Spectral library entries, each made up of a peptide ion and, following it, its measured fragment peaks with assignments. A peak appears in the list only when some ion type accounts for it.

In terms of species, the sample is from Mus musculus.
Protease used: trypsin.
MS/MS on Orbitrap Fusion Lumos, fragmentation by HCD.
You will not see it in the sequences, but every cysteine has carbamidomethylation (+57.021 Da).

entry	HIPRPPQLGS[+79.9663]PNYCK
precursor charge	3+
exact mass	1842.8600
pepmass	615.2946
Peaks
223.16 = 1.000 (a2)
748.38 = 0.681 (y13-H3PO4^2)
251.15 = 0.565 (b2)
797.37 = 0.311 (y13^2)
254.16 = 0.282 (PR internal)
307.14 = 0.213 (y2)
681.30 = 0.205 (y5)
805.42 = 0.075 (y14-H3PO4^2 isotope)
470.21 = 0.069 (y3)
582.64 = 0.066 (p-H3PO4^3)
533.30 = 0.063 (b10-H3PO4^2)
804.92 = 0.063 (y14-H3PO4^2)
147.11 = 0.058 (y1)
1340.57 = 0.052 (y11)
788.37 = 0.044 (y13-H2O^2)
689.41 = 0.042 (PRPPQL internal)
576.33 = 0.037 (PRPPQ internal)
289.13 = 0.035 (y2-H2O)
638.85 = 0.033 (b12-H3PO4^2)
807.35 = 0.029 (y7-H3PO4)
853.91 = 0.027 (y14^2)
1065.59 = 0.027 (b10-H3PO4)
720.38 = 0.022 (b13-H3PO4^2)
290.12 = 0.022 (y2-NH3)
212.10 = 0.022 (PN internal)
END
Match probability: 99%